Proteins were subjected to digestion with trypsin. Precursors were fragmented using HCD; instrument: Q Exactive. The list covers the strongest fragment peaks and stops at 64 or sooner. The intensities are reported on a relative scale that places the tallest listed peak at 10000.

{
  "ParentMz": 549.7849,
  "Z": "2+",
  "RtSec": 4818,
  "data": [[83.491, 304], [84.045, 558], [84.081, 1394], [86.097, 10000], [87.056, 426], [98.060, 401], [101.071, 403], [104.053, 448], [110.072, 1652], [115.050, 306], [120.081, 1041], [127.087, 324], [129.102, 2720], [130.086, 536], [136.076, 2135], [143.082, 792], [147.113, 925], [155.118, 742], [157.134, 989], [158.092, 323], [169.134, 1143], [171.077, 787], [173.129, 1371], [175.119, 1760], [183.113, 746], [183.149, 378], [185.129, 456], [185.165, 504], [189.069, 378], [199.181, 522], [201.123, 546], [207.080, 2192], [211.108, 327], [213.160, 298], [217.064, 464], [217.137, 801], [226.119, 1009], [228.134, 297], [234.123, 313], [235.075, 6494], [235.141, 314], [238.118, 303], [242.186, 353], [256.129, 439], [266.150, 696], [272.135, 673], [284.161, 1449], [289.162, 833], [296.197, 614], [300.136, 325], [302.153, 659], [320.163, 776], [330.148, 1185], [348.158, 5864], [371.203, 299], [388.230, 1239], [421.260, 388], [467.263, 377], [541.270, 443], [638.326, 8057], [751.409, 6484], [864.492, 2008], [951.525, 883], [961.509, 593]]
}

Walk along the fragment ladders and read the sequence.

The precursor has m/z 549.7849 and charge 2+, which gives a neutral mass of 1097.555 Da.

y fragments, read from the C-terminus, starting with one water and one proton (19.018):
y1 175.119: +156.101 = R
y2 289.162: +114.043 = N
y3 388.230: +99.068 = V
y5 638.326: +250.096 = a mass that would fit S + Y
y6 751.409: +113.083 = L/I
y7 864.492: +113.083 = L/I
y8 951.525: +87.033 = S
Last y -> MH+ (whole peptide): 147.04 = M(+15.99)

b ladder as read from the N-terminus, with a proton (1.007) as the base:
b2 235.075: +234.068 = a mass that would fit M(+15.99) + S
b3 348.158: +113.083 = L/I

Putting the steps together: M[+15.9949]SLL[250.096]VNR. This is not a full sequence. Each L may be isoleucine.

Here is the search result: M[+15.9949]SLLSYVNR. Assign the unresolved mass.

250.096 Da is SY, whose residues add up to 250.095.
Peptide mass: 1097.554 Da (calculated).

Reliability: firm
Fragment assignments: 86.10 is Imm-L/I, 87.06 is Imm-N, 104.05 is Imm-M, 136.08 is Imm-Y, 158.09 is y_1-NH3, 171.08 is b_2-CH4SO, 173.13 is internal SL-CO, 175.12 is y_1, 183.11 is internal SL-H2O, 201.12 is internal SL, 207.08 is a_2, 217.06 is b_2-H2O, 235.08 is b_2, 272.14 is y_2-NH3, 284.16 is b_3-CH4SO, 289.16 is y_2, 320.16 is a_3, 330.15 is b_3-H2O, 348.16 is b_3, 371.20 is y_3-NH3, 388.23 is y_3, 467.26 is y_8-H2O 2+, 541.27 is parent-NH3 2+, 638.33 is y_5, 751.41 is y_6, 864.49 is y_7, 951.53 is y_8